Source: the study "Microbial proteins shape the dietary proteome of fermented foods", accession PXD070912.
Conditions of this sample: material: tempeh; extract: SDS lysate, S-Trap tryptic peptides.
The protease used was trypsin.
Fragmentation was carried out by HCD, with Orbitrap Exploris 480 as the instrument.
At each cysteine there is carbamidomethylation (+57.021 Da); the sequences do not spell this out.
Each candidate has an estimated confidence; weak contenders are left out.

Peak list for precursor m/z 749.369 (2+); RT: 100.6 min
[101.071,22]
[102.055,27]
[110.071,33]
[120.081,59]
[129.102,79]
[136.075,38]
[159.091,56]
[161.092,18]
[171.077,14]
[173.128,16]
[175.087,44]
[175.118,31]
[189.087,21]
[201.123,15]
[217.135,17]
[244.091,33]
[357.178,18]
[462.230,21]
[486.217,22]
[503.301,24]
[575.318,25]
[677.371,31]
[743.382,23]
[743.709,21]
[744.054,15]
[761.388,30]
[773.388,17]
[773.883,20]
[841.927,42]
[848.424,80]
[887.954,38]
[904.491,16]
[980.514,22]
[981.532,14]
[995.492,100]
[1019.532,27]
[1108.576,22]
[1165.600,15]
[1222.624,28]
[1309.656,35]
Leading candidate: TSSGGLFSWLTGER
P(correct): 0.99
PTMs: none | Formula: C66H100N18O22 | Theoretical neutral mass: 1496.7260 Da | Measured neutral mass: 1496.723 Da | Order not fixed by the main ion series: T1-S2, T11-E13
What each peak is: 102.055 = immonium E; 120.081 = immonium F; 159.091 = immonium W; 161.092 = a2; 171.077 = b2-18; 175.118 = y1; 189.087 = b2; 462.230 = y4; 575.318 = y5; 743.382 = y6-18; 761.388 = y6; 848.424 = y7; 995.492 = y8; 1108.576 = y9; 1165.600 = y10; 1222.624 = y11; 1309.656 = y12